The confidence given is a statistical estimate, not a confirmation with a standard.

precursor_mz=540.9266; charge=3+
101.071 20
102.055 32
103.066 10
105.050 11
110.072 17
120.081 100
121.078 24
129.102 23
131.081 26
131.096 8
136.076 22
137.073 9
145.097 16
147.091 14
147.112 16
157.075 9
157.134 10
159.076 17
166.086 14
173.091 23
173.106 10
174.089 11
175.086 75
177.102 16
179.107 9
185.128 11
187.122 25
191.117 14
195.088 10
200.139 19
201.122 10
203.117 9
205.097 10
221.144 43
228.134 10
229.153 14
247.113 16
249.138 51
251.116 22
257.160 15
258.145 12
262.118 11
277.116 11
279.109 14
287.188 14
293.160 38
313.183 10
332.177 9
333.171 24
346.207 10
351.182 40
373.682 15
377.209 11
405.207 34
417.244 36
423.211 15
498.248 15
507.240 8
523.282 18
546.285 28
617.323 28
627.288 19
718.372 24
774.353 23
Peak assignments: 147.112 = y1, 346.207 = y3, 417.244 = y4, 546.285 = y5, 617.323 = y6, 718.372 = y7, 205.097 = b2, 262.118 = b3, 498.248 = b5, 627.288 = b6, 774.353 = b7, 129.102 = y1-H2O, 257.160 = y2-H2O, 258.145 = y2-NH3, 177.102 = a2, 101.071 = immonium Q, 102.055 = immonium E, 110.072 = immonium H, 120.081 = immonium F
Best hit: GFGHVEFETAEAAQK (near certain, 99%)
Modified residues: none
Formula: C72H105N19O24
Explained intensity: 35%
Bonds covered: 11 of 14

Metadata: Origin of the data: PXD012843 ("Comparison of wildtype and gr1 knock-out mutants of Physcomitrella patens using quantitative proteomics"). Organism(s): Physcomitrium patens. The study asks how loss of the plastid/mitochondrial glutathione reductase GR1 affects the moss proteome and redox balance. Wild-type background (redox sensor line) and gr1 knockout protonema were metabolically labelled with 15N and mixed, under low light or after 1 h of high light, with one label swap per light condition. Conditions of this sample: material: protonema; treatment: low light; mixed genotypes: wild type background (plastid roGFP2 sensor line) and gr1 knockout. Protease used: trypsin. Tandem mass spectra were obtained on Q Exactive by means of HCD fragmentation.